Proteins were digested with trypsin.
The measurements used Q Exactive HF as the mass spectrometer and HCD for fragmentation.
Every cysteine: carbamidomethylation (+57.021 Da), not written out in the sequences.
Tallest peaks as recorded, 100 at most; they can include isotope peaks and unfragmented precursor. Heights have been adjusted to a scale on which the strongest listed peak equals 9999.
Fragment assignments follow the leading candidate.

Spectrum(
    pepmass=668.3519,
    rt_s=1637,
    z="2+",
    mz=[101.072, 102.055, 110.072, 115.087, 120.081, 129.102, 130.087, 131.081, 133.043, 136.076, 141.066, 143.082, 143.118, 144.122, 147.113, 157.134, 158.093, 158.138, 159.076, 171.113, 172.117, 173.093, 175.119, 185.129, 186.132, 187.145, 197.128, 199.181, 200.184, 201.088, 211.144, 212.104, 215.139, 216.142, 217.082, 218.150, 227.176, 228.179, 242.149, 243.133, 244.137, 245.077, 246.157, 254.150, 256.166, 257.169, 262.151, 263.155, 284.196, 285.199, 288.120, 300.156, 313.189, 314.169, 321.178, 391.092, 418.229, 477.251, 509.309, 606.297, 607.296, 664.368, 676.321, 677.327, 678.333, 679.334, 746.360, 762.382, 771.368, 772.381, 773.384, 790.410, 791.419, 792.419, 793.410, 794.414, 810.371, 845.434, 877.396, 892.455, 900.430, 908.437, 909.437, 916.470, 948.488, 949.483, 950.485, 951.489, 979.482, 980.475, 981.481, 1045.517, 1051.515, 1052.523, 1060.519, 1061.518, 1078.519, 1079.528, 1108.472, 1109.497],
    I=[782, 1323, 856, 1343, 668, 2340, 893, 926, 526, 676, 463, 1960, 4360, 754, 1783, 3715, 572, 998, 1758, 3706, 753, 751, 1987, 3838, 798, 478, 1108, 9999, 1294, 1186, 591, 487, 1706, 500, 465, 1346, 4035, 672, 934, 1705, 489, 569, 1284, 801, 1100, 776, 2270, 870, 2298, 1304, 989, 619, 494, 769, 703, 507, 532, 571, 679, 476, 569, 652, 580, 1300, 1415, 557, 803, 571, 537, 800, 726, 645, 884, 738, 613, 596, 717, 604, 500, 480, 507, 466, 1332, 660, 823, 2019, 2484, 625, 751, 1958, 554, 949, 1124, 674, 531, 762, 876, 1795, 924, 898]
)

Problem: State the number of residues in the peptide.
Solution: Residues: 12.

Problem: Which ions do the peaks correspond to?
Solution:
147.113 → y1
321.178 → y3
810.371 → y7
909.437 → y8
980.475 → y9
227.176 → b2
129.102 → y1-H2O
130.087 → y1-NH3
677.327 → y6-H2O
845.434 → y8-CH4SO
916.470 → y9-CH4SO
1045.517 → y10-CH4SO
199.181 → a2
300.156 → internal-EAV
102.055 → imm. E
200.184 → a2 isotope
228.179 → b2 isotope
981.481 → y9 isotope

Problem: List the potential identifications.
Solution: LIEAVDNM[+15.9949]LSSK
Posterior probability: 0.99

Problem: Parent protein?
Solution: EH domain containing 4 (EHD4, A0ABI7XMM9), residues 410 to 421.

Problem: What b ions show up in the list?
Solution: b2.

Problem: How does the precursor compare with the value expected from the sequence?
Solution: With a calculated m/z of 668.3449, the error comes to +10.5 ppm.

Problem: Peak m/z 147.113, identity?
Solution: Ion: y1. m/z: 147.113. Corresponds to the last residue (K), charge 1+.